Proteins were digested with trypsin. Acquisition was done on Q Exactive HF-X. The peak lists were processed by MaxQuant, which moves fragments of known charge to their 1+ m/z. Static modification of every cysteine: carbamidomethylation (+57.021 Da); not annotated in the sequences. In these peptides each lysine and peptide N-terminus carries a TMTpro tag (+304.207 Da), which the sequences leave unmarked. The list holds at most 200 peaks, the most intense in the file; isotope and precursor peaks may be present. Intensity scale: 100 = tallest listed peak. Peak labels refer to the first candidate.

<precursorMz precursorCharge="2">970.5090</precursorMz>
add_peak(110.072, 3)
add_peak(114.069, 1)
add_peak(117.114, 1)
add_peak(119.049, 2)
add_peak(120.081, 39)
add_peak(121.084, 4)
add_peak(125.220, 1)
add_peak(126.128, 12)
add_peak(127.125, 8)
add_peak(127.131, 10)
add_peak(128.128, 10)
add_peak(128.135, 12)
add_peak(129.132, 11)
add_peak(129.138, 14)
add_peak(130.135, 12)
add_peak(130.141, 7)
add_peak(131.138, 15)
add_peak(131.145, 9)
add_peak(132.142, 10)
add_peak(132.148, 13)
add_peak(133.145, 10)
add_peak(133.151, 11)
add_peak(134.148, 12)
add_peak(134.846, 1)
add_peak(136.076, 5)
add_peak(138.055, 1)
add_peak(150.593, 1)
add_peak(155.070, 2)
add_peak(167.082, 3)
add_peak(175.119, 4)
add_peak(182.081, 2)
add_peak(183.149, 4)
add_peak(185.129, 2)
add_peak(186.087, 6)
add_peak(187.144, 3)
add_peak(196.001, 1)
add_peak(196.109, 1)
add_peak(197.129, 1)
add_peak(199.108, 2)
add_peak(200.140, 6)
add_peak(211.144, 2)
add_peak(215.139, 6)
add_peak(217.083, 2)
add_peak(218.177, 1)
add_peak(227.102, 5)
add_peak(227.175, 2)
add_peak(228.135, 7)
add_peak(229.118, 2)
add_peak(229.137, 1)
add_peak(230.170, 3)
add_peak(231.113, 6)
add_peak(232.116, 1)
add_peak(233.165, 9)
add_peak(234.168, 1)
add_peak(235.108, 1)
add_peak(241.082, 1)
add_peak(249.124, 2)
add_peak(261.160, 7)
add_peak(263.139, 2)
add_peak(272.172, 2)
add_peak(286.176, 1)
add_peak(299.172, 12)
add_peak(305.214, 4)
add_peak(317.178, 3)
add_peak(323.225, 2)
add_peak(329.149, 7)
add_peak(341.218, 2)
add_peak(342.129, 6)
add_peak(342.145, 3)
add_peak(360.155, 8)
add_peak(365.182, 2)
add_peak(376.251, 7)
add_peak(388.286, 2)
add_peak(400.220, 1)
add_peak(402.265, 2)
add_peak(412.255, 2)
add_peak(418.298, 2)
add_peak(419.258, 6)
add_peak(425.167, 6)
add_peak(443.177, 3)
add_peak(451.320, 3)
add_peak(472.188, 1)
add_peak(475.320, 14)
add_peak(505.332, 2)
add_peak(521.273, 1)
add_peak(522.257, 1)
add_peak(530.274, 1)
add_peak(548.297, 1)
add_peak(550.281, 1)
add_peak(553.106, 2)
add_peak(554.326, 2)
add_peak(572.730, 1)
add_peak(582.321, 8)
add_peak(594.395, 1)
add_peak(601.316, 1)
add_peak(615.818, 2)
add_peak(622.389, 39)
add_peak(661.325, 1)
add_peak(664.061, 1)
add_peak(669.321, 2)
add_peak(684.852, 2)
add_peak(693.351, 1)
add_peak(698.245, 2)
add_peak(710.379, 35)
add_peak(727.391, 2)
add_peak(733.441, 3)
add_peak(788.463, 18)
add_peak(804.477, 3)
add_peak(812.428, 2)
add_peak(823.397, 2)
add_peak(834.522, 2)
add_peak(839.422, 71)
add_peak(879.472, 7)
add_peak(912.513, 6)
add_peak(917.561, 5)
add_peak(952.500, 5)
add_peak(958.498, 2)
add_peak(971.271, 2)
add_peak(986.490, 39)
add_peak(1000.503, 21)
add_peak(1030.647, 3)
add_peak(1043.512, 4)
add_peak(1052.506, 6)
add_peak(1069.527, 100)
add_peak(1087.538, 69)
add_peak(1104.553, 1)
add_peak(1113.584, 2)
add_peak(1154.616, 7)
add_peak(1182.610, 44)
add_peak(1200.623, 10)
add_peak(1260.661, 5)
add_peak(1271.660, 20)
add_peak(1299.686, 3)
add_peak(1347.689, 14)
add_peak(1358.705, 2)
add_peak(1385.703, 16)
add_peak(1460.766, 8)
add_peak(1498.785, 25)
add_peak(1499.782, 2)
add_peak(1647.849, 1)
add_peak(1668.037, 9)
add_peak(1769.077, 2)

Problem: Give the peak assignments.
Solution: [(182.081, "y1"), (329.149, "y2"), (1358.705, "y11"), (419.258, "b1"), (582.321, "b2"), (710.379, "b3"), (839.422, "b4"), (986.490, "b5"), (1087.538, "b6"), (1200.623, "b7"), (1271.660, "b8"), (1385.703, "b9"), (1498.785, "b10"), (693.351, "b3-17"), (1069.527, "b6-18"), (1182.610, "b7-18"), (554.326, "a2"), (958.498, "a5"), (185.129, "internal-LA"), (186.087, "internal-AN"), (187.144, "internal-TL-28"), (197.129, "internal-TL-18"), (200.140, "internal-NI-28"), (215.139, "internal-TL"), (227.175, "internal-II"), (228.135, "internal-NI"), (231.113, "internal-FT-18"), (233.165, "internal-IF-28"), (249.124, "internal-FT"), (261.160, "internal-IF"), (286.176, "internal-TLA"), (299.172, "internal-LAN"), (341.218, "internal-NII"), (400.220, "internal-TLAN"), (412.255, "internal-LANI"), (120.081, "immonium F"), (136.076, "immonium Y"), (305.214, "cleaved tag"), (126.128, "reporter"), (127.125, "reporter"), (127.131, "reporter"), (128.128, "reporter"), (128.135, "reporter"), (129.132, "reporter"), (129.138, "reporter"), (130.135, "reporter"), (130.141, "reporter"), (131.138, "reporter"), (131.145, "reporter"), (132.142, "reporter"), (132.148, "reporter"), (133.145, "reporter"), (133.151, "reporter"), (134.148, "reporter"), (121.084, "immonium F iso1"), (229.137, "internal-NI iso1"), (232.116, "internal-FT-18 iso1"), (234.168, "internal-IF-28 iso1"), (1499.782, "b10 iso1")]

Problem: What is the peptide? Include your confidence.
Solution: NYQEFTLANIIFY, probability 0.99

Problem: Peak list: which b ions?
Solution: b1, b2, b3, b4, b5, b6, b7, b8, b9 and b10.

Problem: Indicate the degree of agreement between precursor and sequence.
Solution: Calculated m/z 970.5099 implies an error of -0.9 ppm.

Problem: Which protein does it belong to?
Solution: ATP synthase subunit gamma (ATP5F1C, A0A9F2R707), residues 204 to 216.

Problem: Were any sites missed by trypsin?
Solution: No missed sites.